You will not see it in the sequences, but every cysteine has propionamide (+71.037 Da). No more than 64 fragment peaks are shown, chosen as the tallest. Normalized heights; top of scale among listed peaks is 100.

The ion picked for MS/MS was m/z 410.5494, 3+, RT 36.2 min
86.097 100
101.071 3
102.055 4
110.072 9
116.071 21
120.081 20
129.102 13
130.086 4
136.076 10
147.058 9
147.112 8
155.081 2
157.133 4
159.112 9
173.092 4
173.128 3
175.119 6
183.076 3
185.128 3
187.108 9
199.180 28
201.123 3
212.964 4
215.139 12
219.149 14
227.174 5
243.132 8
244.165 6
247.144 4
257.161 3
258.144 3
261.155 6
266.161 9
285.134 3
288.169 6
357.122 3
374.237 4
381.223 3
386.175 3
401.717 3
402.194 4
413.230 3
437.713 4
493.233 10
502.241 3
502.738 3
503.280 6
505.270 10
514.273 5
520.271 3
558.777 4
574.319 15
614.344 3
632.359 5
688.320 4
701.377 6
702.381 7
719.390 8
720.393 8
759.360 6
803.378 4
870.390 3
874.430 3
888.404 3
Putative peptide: LLEACTFHKP
Conf.: very strong
Runners-up: none found
PTMs: only the fixed ones | Formula: C56H88N14O15S | Calculated monoisotopic mass: 1228.6274 Da | Share of listed intensity explained: 53% | Backbone bonds with an ion: 7 of 9 | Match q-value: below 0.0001 | Neutral mass: 1228.626 Da | Residues whose order the peaks leave open: C5-F7
Peak assignments: Imm-L/I = 86.097, Imm-E = 102.055, Imm-H = 110.072, y1 = 116.071, Imm-F = 120.081, a2 = 199.180, internal LE-CO = 215.139, b2 = 227.174, internal LE = 243.132, y2 = 244.165, internal HK = 266.161, internal FH = 285.134, y3 = 381.223, y6^2 = 402.194, internal FHK = 413.230, y7^2 = 437.713, y8-H2O^2 = 493.233, y8^2 = 502.241, internal TFHK = 514.273, y9^2 = 558.777, y6 = 803.378, y7 = 874.430

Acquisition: The sample was prepared from Bos taurus. The sample: strain: German Holstein; material: kidney cortex and medulla; medium: total mixed ration, 15% crude protein. The digestion used trypsin. Note that the instrument was Q Exactive HF.